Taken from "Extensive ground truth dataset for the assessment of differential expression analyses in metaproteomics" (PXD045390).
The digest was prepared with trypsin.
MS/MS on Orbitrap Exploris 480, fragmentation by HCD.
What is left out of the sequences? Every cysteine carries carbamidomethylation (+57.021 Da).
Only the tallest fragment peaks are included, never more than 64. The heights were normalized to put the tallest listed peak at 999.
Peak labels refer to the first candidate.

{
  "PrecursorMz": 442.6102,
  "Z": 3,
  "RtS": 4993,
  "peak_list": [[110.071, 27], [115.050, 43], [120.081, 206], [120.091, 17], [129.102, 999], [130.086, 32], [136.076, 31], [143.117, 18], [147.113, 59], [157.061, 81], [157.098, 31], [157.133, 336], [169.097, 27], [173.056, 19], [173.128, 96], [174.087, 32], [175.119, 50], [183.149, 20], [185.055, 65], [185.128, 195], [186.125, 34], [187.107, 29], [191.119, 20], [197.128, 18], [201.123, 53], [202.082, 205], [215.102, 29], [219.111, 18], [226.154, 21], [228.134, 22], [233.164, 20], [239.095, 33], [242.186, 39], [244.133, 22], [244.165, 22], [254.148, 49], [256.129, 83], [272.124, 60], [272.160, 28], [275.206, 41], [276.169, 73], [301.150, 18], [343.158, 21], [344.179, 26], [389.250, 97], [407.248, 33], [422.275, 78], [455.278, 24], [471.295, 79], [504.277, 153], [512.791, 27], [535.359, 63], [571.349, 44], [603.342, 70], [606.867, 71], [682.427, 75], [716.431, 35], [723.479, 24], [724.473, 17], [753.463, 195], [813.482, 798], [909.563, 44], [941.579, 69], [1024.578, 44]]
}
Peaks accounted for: 175.119 -> y1 | 276.169 -> y2 | 389.250 -> y3 | 504.277 -> y4 | 603.342 -> y5 | 716.431 -> y6 | 813.482 -> y7 | 407.248 -> y7++ | 941.579 -> y8 | 471.295 -> y8++ | 571.349 -> y10++ | 606.867 -> y11++ | 185.128 -> b2 | 272.160 -> b3 | 723.479 -> b7 | 186.125 -> y3-H2O++ | 244.133 -> y4-NH3++ | 254.148 -> b3-H2O | 157.133 -> a2 | 244.165 -> a3 | 173.128 -> int(SI-CO) | 187.107 -> int(VD-CO) | 201.123 -> int(SI) | 215.102 -> int(VD) | 226.154 -> int(KP) | 242.186 -> int(IK)
Likeliest peptide: LASIKPLVDLTR, 0.99
Mods: none | Elemental formula: C60H108N16O17 | Monoisotopic mass: 1324.8078 Da | Mass error: +0.7 ppm | Share of listed intensity explained: 47% | Cleavages seen: 11 of 11 | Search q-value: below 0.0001 | Stretches of unproven order: none
Probable second peptide in the scan: SNVDGVAFLFKK [z=3] - 147.113 -> y1 | 202.082 -> b2 | 275.206 -> y2 | 301.150 -> b3 | 422.275 -> y3 | 535.359 -> y4 | 682.427 -> y5 | 753.463 -> y6 | 1024.578 -> y9